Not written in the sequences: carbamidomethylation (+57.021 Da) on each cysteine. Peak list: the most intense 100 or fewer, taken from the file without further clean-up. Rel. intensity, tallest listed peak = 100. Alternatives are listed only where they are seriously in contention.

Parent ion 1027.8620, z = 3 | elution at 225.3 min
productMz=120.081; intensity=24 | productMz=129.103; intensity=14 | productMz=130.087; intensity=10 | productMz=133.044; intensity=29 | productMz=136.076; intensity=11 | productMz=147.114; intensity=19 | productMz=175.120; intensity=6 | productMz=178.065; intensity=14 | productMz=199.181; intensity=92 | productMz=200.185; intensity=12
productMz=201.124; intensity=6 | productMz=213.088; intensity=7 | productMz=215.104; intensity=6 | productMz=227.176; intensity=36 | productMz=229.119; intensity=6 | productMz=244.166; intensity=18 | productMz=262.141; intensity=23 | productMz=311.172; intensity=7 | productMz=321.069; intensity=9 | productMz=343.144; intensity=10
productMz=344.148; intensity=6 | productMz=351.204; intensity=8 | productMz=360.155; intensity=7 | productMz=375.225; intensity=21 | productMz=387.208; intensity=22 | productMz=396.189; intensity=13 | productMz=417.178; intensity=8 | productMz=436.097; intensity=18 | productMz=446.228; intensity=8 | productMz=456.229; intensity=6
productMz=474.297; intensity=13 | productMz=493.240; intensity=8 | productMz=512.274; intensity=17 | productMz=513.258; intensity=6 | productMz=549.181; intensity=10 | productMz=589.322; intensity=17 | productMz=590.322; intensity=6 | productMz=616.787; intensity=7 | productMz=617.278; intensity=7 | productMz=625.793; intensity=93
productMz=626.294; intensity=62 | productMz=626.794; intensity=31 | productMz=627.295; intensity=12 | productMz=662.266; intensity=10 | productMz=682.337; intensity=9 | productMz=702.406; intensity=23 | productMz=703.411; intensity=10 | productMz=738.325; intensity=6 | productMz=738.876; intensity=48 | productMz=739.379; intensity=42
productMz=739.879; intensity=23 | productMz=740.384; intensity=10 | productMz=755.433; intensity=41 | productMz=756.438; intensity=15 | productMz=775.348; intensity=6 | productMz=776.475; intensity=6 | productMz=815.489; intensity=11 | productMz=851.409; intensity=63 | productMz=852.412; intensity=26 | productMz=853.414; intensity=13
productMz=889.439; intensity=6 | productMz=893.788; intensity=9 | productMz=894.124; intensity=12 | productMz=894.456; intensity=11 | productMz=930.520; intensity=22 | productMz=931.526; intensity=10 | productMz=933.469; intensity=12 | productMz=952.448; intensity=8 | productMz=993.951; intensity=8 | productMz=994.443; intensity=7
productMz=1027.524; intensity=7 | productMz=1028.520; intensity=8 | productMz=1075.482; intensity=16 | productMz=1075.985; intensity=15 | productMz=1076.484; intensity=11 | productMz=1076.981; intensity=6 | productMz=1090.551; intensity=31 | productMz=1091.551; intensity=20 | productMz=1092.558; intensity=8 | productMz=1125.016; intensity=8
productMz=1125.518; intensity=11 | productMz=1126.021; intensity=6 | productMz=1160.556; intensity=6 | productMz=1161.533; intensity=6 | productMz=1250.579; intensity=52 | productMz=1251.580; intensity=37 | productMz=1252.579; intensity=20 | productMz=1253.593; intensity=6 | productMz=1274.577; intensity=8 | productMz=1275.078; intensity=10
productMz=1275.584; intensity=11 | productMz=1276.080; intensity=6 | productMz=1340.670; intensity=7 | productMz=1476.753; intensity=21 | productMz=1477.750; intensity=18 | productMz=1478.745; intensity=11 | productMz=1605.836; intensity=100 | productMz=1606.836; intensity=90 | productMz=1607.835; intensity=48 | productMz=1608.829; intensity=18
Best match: (+42.01)-REYRQMVETELKLICCDILDVLDK 90%
Modified residues: acetylation on the N-terminus
Formula: C132H221N35O43S3
Theoretical neutral mass: 3080.5345 Da
Bonds covered: 12 of 23
From protein: 14-3-3 protein epsilon (YWHAE, P62258)
Protein's organism: Homo sapiens
Residues whose order the peaks leave open: R1-K12
Fragment ions: 129.103 y1-H2O, 130.087 y1-NH3, 133.044 C(cam) immonium, 136.076 Y immonium, 147.114 y1, 199.181 LI-CO internal, 200.185 LI-CO internal M+1, 201.124 VE-CO internal, 215.104 DV internal, 227.176 LI internal, 229.119 VE internal, 262.141 y2, 321.069 CC internal, 375.225 y3, 387.208 LIC internal, 436.097 CCD internal, 474.297 y4, 549.181 ICCD internal, 589.322 y5, 590.322 y5 M+1, 616.787 y10-H2O^2, 617.278 y10-NH3^2, 625.793 y10^2, 626.294 y10^2 M+1, 626.794 y10^2 M+2, 627.295 y10^2 M+3, 682.337 y11^2, 702.406 y6, 703.411 y6 M+1, 738.876 y12^2, 739.379 y12^2 M+1, 739.879 y12^2 M+2, 740.384 y12^2 M+3, 815.489 y7, 930.520 y8, 931.526 y8 M+1, 1090.551 y9, 1091.551 y9 M+1, 1092.558 y9 M+2, 1250.579 y10, 1251.580 y10 M+1, 1252.579 y10 M+2, 1253.593 y10 M+3, 1476.753 y12, 1477.750 y12 M+1, 1478.745 y12 M+2

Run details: Taxonomy: Homo sapiens. Sample details: material: cells; extract: HLA class I bound peptides (immunoprecipitation); fraction: SCX fraction 1. Fragmentation was carried out by HCD.